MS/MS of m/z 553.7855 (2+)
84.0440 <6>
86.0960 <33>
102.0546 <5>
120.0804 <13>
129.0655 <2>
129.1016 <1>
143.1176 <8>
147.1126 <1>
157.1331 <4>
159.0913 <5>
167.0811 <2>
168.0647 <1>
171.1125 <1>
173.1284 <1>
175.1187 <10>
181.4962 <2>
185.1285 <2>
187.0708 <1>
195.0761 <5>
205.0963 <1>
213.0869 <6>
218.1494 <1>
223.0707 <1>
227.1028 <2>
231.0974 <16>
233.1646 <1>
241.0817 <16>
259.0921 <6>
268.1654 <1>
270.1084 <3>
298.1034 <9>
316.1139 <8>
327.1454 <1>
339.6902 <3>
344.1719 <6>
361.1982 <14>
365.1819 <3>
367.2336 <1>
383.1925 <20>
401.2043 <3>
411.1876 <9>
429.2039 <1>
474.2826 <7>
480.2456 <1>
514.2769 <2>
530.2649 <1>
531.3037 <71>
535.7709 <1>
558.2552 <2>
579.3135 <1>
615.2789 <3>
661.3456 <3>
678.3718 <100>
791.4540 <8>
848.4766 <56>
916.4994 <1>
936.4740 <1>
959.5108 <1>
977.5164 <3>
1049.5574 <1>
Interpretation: EEGLFGLWR
Match probability: 99%
Modified residues: none; Theoretical neutral mass: 1105.5556 Da; Precursor error: +0.7 ppm; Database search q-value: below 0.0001; Protein match: 2-oxoglutarate/malate translocase OMT (OMT, A0A125YNC4); Residues: 184-192; Taxon: Toxoplasma gondii; Residues the ladder does not order: none
Identified fragments: 678.3718 y5 | 531.3037 y4 | 848.4766 y7 | 86.0960 imm L/I | 241.0817 b2-H2O | 231.0974 a2 | 361.1982 y2 | 120.0804 imm F | 175.1187 y1 | 411.1876 b4-H2O | 298.1034 b3-H2O | 143.1176 internal GL-CO | 791.4540 y6 | 316.1139 b3 | 474.2826 y3 | 84.0440 imm E-H2O | 259.0921 b2 | 344.1719 y2-NH3 | 102.0546 a1 | 159.0913 imm W | 339.6902 y5²⁺ | 977.5164 y8 | 661.3456 y5-NH3 | 615.2789 b6-H2O | 514.2769 y4-NH3 | 558.2552 b5-H2O | 171.1125 internal GL | 959.5108 y8-H2O | 187.0708 internal EG | 205.0963 internal FG

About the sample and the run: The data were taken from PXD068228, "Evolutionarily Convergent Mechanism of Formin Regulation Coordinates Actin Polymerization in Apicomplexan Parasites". Sample species: Toxoplasma gondii ME49. Sample conditions: strain: ME49; extract: in-gel tryptic digest. Proteins were subjected to digestion with trypsin. Mass spectrometer: Orbitrap Eclipse.